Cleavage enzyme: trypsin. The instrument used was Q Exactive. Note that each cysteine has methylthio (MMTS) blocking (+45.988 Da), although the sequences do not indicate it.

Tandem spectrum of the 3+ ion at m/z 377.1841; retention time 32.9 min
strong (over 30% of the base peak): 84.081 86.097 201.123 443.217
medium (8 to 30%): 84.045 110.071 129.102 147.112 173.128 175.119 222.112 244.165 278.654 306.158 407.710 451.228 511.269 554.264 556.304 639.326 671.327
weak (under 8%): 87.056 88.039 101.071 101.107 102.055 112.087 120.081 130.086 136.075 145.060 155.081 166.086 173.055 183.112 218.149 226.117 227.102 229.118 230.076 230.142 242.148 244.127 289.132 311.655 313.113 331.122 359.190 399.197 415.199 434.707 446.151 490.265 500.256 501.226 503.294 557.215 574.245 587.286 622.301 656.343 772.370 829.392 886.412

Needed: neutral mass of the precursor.
The expression (m/z − 1.00728) × 3 evaluates to 1128.530 Da.

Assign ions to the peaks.
y1 (175.119), y2 (306.158), y3 (443.217), y3++ (222.112), y4 (556.304), y4++ (278.654), y5 (671.327), y6 (772.370), y7 (829.392), y7++ (415.199), y8 (886.412), y9++ (501.226), b2 (244.127), b6 (574.245), y2-NH3 (289.132), y8-H2O++ (434.707), b2-H2O (226.117), b2-NH3 (227.102), b6-NH3 (557.215), a1 (101.107), int. N[Deamidated]G-CO (145.060), int. N[Deamidated]G (173.055), int. DI-CO (201.123), int. DI (229.118), int. N[Deamidated]GG (230.076), int. N[Deamidated]GGT (331.122), imm(K-NH3) (84.081), imm(L/I) (86.097), imm(D) (88.039), imm(H) (110.071), imm(R-NH3) (112.087)

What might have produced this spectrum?
KN[Deamidated]GGTDIHMR
Confidence: 99%

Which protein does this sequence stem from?
Oligopeptide transporter 1 (OPT1, P40897), residues 462 to 471.

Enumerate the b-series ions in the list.
b2 and b6.